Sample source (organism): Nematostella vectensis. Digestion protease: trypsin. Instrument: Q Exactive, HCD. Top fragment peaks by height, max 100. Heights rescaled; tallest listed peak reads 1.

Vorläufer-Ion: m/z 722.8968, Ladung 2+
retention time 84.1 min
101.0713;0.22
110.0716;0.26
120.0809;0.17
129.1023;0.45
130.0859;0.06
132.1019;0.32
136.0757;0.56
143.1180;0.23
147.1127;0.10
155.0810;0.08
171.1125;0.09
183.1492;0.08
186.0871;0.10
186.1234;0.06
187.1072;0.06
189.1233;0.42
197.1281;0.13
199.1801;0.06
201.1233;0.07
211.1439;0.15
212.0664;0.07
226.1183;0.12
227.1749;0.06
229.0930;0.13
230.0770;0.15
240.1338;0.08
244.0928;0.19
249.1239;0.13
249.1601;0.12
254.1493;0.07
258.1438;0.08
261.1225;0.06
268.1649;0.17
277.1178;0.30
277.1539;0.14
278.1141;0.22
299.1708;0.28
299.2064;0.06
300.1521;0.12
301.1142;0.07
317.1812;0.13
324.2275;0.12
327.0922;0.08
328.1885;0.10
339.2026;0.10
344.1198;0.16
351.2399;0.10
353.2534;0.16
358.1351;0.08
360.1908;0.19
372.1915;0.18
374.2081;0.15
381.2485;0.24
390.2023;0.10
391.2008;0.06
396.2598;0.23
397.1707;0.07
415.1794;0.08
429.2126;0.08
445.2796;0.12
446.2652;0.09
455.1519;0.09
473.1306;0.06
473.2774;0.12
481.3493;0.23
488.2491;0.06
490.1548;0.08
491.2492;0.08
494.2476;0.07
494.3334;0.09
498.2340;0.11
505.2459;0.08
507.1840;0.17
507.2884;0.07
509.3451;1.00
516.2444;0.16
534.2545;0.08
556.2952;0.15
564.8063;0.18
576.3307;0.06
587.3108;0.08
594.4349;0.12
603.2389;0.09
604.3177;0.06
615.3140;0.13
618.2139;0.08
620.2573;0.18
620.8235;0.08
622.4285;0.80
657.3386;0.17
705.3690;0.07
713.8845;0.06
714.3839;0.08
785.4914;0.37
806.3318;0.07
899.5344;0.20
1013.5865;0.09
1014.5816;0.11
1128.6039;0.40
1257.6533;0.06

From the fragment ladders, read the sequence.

At charge 2+, a precursor m/z of 722.8968 gives a neutral mass of 1443.779 Da.

y ladder, starting at 19.018 for water plus a proton, read from the C-terminus:
y1 132.1019: +113.0841 = L/I
y2 189.1233: +57.0214 = G
y3 317.1812: +128.0579 = Q
Going from the last y ion to the whole peptide (MH+): 1127.61 = a stretch that the mass alone does not identify

b ions read from the N-terminal end; the starting point is a proton (1.007):
b2 186.1234: +185.1161 = a gap consistent with G + K
b4 396.2598: +210.1364 = a gap consistent with L/I + P
b5 509.3451: +113.0853 = L/I
b6 622.4285: +113.0834 = L/I
b7 785.4914: +163.0629 = Y
b8 899.5344: +114.0430 = N
b9 1013.5865: +114.0521 = N
b10 1128.6039: +115.0174 = D
Difference between MH+ less water and the last b ion: 298.17 = a stretch that the mass alone does not identify

Combined: [gap 185.1161][gap 210.1364]LLYNNDQGL. These steps give only the mass of each gap. Any L could be I.

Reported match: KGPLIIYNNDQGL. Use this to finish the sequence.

The gap of 185.1161 is KG, calculated 185.116.
The gap of 210.1364 is PL, calculated 210.137.
The peptide's calculated mass is 1443.772 Da.

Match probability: 0.99
Ions assigned:
* 101.07 = imm. Q
* 132.10 = y1
* 136.08 = imm. Y
* 171.11 = y2-H2O
* 186.12 = b2
* 189.12 = y2
* 268.16 = internal GPL
* 299.17 = y3-H2O
* 300.15 = y3-NH3
* 301.11 = internal DQG
* 317.18 = y3
* 324.23 = internal PLI
* 344.12 = internal NND
* 358.14 = internal NDQ
* 381.25 = internal GPLI
* 396.26 = b4
* 415.18 = y4-NH3
* 481.35 = a5
* 507.18 = internal YNND
* 507.29 = b9^2+
* 509.35 = b5
* 556.30 = b10-NH3^2+
* 564.81 = b10^2+
* 594.43 = a6
* 622.43 = b6
* 713.88 = parent-H2O^2+
* 714.38 = parent-NH3^2+
* 785.49 = b7
* 806.33 = y7-NH3
* 899.53 = b8
* 1013.59 = b9
* 1014.58 = b9 M+1
* 1128.60 = b10